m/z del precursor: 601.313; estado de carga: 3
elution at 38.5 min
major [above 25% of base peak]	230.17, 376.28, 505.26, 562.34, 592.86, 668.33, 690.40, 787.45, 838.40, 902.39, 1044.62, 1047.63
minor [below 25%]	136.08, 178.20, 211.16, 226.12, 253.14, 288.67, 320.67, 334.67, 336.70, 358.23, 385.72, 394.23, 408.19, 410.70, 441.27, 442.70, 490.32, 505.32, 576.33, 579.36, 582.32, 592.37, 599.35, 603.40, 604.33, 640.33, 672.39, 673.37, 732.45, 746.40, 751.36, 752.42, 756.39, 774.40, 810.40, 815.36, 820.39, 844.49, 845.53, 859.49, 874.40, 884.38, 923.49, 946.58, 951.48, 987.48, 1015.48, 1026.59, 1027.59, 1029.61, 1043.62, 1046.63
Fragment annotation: [(376.28, "y1 +K(+229.16)"), (505.32, "y2 +E"), (562.34, "y3 +G"), (690.40, "y4 +Q"), (787.45, "y5 +P"), (394.23, "y5²⁺"), (358.23, "b1 +(+229.16)-Q"), (505.26, "b2 +M(+15.99)"), (668.33, "b3 +Y"), (815.36, "b4 +M(+15.99)"), (902.39, "b5 +S"), (1015.48, "b6 +L"), (672.39, "y4-H2O"), (673.37, "y4-NH3"), (336.70, "y4-H2O²⁺"), (385.72, "y5-NH3²⁺"), (441.27, "b2-CH4SO"), (604.33, "b3-CH4SO"), (751.36, "b4-CH4SO"), (838.40, "b5-CH4SO"), (884.38, "b5-H2O"), (951.48, "b6-CH4SO"), (640.33, "a3"), (874.40, "a5"), (987.48, "a6"), (226.12, "int(PQ)"), (136.08, "Imm-Y"), (230.17, "tag ion")]
Best candidate: (+229.16)-QM(+15.99)YM(+15.99)SLPQGEK(+229.16)
Posterior probability: 0.99
Modified residues: a TMT 6/10/11-plex tag on the N-terminus, oxidation on M2, oxidation on M4 and a TMT 6/10/11-plex tag on K11
Chemical formula: C72[13C]8H130N16[15N]2O24S2
Calculated mass: 1800.9156 Da
Share of listed intensity explained: 59%
Bond coverage: 10 of 10
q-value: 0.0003
Observed mass: 1800.917 Da
Order not shown by the fragments: none

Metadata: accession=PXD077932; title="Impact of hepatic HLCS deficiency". The material is from Mus musculus. The sample: run type: fraction series; material: liver; genotype: Hlcs floxed; time: 24 h fasted; tmt mix: eGFP-injected control and iCre-injected Hlcs liver knockout; fraction: 14. Digestion: trypsin. Instrument: Orbitrap Fusion Lumos; fragmentation: HCD.